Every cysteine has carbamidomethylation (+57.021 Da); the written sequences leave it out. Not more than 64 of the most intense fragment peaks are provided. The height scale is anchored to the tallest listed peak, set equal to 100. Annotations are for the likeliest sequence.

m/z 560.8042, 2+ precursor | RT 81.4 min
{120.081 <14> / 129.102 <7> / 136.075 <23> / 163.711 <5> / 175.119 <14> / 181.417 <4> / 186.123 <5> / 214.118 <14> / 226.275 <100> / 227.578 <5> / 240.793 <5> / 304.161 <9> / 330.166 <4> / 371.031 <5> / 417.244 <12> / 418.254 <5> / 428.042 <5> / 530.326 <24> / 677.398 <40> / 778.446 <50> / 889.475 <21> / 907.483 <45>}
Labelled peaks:
mz,ion
778.45,y6
907.48,y7
677.40,y5
530.33,y4
889.48,y7-H2O
175.12,y1
214.12,b3
120.08,imm. F
417.24,y3
304.16,y2
186.12,a3
330.17,internal VET
Possible sequences: {"GGVETFLLER": 0.99}
Chemical formula: C50H81N13O16 | Monoisotopic mass: 1119.5924 Da | Mass error: +1.3 ppm | Matched intensity: 61% | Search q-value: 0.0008 | Organism: Chlamydomonas reinhardtii | Residues whose order the peaks leave open: G1-V3

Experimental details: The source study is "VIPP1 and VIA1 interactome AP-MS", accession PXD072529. Organisms in this study: Synechocystis sp. PCC 6803 and Chlamydomonas reinhardtii. Experimental condition: extract: co-immunoprecipitation eluate, in-gel trypsin digest. Digestion enzyme: trypsin. Ion dissociation was performed by HCD.